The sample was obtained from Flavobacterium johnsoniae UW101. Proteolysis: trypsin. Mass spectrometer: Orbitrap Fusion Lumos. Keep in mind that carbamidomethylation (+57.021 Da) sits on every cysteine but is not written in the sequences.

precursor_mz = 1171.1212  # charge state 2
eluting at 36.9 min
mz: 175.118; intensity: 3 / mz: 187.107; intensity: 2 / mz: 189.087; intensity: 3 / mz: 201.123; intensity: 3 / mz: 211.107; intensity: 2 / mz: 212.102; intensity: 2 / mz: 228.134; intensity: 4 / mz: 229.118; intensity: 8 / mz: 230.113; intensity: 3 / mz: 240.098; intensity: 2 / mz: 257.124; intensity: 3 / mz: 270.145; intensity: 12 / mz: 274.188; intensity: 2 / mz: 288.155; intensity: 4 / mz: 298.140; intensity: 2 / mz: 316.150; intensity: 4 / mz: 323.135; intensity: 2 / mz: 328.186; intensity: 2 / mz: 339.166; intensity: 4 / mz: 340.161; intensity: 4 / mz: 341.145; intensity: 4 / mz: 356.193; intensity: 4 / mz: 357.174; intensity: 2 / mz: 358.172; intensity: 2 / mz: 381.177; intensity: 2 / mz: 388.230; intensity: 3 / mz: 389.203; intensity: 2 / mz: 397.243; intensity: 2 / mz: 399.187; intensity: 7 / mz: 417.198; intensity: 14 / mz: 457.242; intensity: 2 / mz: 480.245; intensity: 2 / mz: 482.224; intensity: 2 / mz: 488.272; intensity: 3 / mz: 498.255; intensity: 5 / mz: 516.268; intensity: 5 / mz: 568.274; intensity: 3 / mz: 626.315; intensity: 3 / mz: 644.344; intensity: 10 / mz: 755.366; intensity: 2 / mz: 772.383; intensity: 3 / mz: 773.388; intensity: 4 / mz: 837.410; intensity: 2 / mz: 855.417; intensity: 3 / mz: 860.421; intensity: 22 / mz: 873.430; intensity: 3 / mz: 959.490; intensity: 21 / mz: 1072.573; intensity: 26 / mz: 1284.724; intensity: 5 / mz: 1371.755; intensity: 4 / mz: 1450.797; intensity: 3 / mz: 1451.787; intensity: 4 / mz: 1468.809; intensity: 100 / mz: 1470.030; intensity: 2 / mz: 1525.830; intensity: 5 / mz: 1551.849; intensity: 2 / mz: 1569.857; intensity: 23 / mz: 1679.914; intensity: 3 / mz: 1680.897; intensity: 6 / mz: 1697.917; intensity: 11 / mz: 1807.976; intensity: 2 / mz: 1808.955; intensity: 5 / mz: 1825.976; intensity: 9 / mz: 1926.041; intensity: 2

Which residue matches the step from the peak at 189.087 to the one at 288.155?
The observed gap, 99.068, agrees with the residue mass of valine (V), 99.068.

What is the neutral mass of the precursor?
M = (m/z − 1.00728) × 2 = 2340.228 Da.

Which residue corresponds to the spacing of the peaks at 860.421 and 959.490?
The gap amounts to 99.069; the matching residue is valine (V) at residue mass 99.068.

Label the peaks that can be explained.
[(1468.81, "y13"), (1072.57, "y9"), (1569.86, "y14"), (860.42, "y7"), (959.49, "y8"), (417.20, "b4"), (270.15, "b3-H2O"), (644.34, "y5"), (229.12, "int VE"), (399.19, "b4-H2O"), (498.26, "b5-H2O"), (1284.72, "y11"), (516.27, "b5"), (228.13, "int VQ"), (773.39, "y6"), (1451.79, "y13-NH3"), (339.17, "int EVQ-H2O"), (316.15, "int SVE"), (288.16, "b3"), (340.16, "int QQT-H2O"), (1371.76, "y12"), (356.19, "int VQQ"), (488.27, "a5"), (1450.80, "y13-H2O"), (257.12, "int QQ"), (175.12, "y1"), (855.42, "b8-H2O"), (626.32, "b6-H2O"), (230.11, "int QT"), (388.23, "y3"), (189.09, "b2"), (873.43, "b8"), (772.38, "b7"), (201.12, "int SL"), (457.24, "int VQQT"), (397.24, "int PSLV"), (389.20, "a4"), (212.10, "int QT-H2O"), (328.19, "int VEV"), (358.17, "int QQT"), (274.19, "y2"), (187.11, "int SV"), (298.14, "int SVE-H2O"), (211.11, "int VE-H2O"), (357.17, "int EVQ")]

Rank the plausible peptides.
TSVEVQQTPSLVIVSEQQNVR - 0.99

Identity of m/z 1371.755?
The peak at m/z 1371.755 is the ion y12, which here means the last 12 residues (SLVIVSEQQNVR), charge 1+.